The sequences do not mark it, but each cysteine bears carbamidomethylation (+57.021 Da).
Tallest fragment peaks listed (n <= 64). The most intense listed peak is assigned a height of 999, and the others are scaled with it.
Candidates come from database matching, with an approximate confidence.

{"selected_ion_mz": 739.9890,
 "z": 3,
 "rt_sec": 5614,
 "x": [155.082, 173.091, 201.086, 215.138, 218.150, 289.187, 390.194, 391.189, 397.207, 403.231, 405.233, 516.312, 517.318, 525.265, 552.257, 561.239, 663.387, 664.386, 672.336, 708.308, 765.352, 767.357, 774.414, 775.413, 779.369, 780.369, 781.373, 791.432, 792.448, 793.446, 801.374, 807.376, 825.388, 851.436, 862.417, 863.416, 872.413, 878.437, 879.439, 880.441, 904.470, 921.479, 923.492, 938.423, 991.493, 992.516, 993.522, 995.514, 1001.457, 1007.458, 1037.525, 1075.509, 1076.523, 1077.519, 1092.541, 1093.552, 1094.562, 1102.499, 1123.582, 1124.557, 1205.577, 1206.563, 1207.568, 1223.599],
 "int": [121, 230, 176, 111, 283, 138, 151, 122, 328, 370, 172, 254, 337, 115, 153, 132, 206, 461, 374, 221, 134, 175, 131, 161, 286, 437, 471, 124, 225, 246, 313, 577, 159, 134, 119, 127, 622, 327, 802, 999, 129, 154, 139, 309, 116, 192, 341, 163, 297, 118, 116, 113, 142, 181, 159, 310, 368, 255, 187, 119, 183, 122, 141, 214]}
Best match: EASPGHFVMCTEAEFQSYK
Est. probability: 0.99
Error: -2.5 ppm
Bond coverage: 9 of 18
Observed mass: 2216.945 Da
Residues whose order the peaks leave open: E1-A2, S3-V8, M9-C10, S17-K19
Ion assignments: 397.207 y(3), 525.265 y(4), 672.336 y(5), 801.374 y(6), 872.413 y(7), 1001.457 y(8), 1102.499 y(9), 201.086 b(2), 825.388 b(8), 561.239 b(6)-H2O, 708.308 b(7)-H2O, 807.376 b(8)-H2O, 938.423 b(9)-H2O, 173.091 a(2)

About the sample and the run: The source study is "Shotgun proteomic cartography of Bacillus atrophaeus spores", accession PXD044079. The sample was sourced from Bacillus atrophaeus ATCC 9372. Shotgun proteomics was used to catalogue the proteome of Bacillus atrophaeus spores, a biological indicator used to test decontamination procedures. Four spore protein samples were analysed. The sample: strain: ATCC 9372; material: spores; extract: SDS-PAGE single band, trypsin digest. The protein sample was treated with trypsin for digestion. Instrument = Q Exactive HF.